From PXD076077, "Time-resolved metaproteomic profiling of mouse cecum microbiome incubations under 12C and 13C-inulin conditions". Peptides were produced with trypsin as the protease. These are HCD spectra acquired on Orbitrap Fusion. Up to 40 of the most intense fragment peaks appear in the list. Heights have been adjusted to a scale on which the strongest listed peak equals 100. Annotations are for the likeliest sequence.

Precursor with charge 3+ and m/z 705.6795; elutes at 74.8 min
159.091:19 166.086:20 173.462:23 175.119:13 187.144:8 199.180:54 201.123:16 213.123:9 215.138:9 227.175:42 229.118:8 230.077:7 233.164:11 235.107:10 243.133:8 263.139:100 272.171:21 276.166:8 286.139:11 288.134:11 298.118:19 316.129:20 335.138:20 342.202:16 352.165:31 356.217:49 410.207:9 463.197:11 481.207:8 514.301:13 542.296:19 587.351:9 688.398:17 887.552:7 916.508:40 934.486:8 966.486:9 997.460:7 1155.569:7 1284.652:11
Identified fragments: 175.119: y1, 276.166: y2, 997.460: y9
Rank 1: GILGYTDEAVVSSDFLGDTR
Confidence in the match: low
Observed mass: 2114.017 Da